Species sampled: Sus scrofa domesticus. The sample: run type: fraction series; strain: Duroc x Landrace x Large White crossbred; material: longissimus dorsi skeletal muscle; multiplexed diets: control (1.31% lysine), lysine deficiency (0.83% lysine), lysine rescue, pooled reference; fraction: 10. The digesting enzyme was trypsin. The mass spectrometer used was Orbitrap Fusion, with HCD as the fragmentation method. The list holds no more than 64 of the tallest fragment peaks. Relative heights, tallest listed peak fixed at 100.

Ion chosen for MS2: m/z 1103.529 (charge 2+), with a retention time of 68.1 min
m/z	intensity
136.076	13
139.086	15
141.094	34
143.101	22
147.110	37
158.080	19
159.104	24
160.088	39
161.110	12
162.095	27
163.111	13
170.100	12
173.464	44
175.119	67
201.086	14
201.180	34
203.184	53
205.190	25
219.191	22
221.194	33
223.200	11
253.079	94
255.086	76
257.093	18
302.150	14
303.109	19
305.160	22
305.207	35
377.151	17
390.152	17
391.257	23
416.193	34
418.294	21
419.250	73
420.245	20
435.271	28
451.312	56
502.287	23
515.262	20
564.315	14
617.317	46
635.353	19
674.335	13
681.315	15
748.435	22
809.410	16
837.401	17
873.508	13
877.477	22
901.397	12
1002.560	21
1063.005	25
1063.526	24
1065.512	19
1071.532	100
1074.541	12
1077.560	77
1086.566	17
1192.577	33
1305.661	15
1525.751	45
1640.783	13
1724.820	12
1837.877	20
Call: [iTRAQ8plex]-NM[Oxidation]DGYIDAEELAEIFR (confidence 99%)
PTMs: an iTRAQ 8-plex tag on the N-terminus and oxidation on M2; Theoretical neutral mass: 2205.0567 Da; Intensity explained: 38%; Cleavages seen: 12 of 15; Precursor neutral mass: 2205.043 Da; Order taken from the database: G4-Y5, A8-E9, I14-F15
Ions assigned: 175.12 y1; 435.27 y3; 564.32 y4; 635.35 y5; 748.44 y6; 877.48 y7; 1077.56 y9; 1192.58 y10; 1305.66 y11; 1525.75 y13; 1640.78 y14; 419.25 b1; 681.32 b3; 901.40 b5; 305.16 y2-17; 617.32 b3-64; 837.40 b5-64; 1065.51 b7-64; 391.26 a1; 1071.53 parent-64^2; 136.08 imm(Y)